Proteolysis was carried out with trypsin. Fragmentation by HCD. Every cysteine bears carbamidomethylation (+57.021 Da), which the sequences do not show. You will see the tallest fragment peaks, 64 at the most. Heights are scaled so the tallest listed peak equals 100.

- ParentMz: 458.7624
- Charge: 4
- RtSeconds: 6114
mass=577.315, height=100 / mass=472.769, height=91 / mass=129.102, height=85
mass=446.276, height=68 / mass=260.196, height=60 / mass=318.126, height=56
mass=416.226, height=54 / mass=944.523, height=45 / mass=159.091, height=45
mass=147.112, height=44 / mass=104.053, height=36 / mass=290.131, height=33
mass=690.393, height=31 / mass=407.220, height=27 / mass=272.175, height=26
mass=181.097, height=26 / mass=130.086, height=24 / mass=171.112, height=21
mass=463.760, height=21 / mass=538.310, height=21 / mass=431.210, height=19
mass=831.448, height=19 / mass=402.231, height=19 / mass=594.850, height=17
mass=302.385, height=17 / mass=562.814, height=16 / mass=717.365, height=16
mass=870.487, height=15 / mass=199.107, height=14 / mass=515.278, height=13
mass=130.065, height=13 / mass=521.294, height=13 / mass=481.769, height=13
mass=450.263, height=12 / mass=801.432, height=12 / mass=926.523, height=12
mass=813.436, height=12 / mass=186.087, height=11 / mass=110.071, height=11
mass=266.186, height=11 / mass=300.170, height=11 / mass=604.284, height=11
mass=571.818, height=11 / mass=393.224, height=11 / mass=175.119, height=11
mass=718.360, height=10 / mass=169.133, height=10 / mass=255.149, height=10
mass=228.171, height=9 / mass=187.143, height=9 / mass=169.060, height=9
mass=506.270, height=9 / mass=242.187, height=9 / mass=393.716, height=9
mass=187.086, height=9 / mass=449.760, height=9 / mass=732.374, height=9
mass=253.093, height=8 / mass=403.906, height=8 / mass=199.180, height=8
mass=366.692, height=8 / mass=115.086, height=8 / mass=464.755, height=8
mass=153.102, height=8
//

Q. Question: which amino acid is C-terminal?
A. Lysine [K].

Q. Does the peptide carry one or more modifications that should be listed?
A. No reportable modification.

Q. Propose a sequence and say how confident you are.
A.
#1 VKHDHTLIPTIMWLK	99%

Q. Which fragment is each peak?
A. immonium M (104.053), immonium H (110.071), y1-18 (129.102), y1-17 (130.086), y1 (147.112), immonium W (159.091), int(PT-28) (171.112), int(PT-18) (181.097), int(PT) (199.107), b2 (228.171), y2-18 (242.187), int(HD) (253.093), y2 (260.196), int(WL-28) (272.175), int(MW-28) (290.131), int(WL) (300.170), int(MW) (318.126), b7-18(2+) (407.220), b7(2+) (416.226), int(IMW) (431.210), y3 (446.276), b8-18(2+) (463.760), b8(2+) (472.769), b9(2+) (521.294), b10-18(2+) (562.814), b10(2+) (571.818), y4 (577.315), y5 (690.393), b6 (718.360), b7-18 (813.436), b7 (831.448), y7-18 (870.487), b8-18 (926.523), b8 (944.523)

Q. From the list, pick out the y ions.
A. y1, y2, y3, y4 and y5.

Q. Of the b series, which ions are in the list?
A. b2, b6, b7, b8, b9 and b10.

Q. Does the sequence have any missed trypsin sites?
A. 1, namely after K2.